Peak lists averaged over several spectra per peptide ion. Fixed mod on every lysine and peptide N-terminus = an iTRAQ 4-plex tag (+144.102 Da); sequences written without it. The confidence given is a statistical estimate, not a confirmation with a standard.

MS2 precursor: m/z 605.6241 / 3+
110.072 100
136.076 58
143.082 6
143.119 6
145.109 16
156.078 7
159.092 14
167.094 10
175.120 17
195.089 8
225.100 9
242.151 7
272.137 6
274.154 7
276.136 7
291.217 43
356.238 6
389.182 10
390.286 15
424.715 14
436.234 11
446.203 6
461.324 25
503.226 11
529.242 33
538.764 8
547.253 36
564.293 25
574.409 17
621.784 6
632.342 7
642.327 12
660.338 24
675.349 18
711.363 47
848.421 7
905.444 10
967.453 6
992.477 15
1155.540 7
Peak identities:
Imm-H	110.072
Imm-Y	136.076
y5	711.363
b4	547.253
b4-H2O	529.242
y4	564.293
b5	660.338
y1	175.120
whole tag	145.109
y8	992.477
y6 2+	424.715
b5-H2O	642.327
y3	436.234
internal GH-CO	167.094
y7	905.444
b2	389.182
internal GH	195.089
y9	1155.540
b1	274.154
y6	848.421
internal FQ	276.136
a5	632.342
b8	967.453
b3	446.203
y2-NH3	272.137
Best candidate: EDGTIYSGHFQFNR (confidence 99%)
Formula: C78[13C]3H115N22[15N]O25
Bond coverage: 12 of 13

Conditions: Material from Plasmodium falciparum was analysed. Tandem mass spectra were obtained by HCD.